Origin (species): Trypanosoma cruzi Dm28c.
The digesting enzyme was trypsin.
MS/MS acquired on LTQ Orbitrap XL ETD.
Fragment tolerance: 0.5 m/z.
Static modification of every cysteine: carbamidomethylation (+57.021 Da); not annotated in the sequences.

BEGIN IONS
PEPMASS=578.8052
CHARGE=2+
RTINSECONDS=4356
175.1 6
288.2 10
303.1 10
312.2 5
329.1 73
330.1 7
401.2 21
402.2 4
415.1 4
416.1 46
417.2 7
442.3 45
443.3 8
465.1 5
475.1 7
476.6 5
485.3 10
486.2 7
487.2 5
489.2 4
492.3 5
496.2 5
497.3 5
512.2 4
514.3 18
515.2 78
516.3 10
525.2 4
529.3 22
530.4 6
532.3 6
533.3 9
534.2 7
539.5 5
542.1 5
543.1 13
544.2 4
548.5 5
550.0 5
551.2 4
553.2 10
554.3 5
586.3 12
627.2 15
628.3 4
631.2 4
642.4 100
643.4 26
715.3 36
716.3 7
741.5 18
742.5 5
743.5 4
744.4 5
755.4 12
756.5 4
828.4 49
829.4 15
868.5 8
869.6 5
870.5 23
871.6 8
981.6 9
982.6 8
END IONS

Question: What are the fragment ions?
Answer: 175.1 is y_1 | 303.1 is b_2 | 312.2 is y_3-NH3 | 329.1 is y_3 | 416.1 is b_3 | 417.2 is b_3 isotope | 442.3 is y_4 | 443.3 is y_4 isotope | 492.3 is y_9 2+ | 497.3 is b_4-H2O | 515.2 is b_4 | 516.3 is b_4 isotope | 553.2 is y_5-H2O | 586.3 is b_5 | 642.4 is y_6 | 643.4 is y_6 isotope | 715.3 is b_6 | 716.3 is b_6 isotope | 741.5 is y_7 | 742.5 is y_7 isotope | 828.4 is b_7 | 829.4 is b_7 isotope

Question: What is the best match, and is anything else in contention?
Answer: (+42.01)-MELVAELPGR (confidence 99%)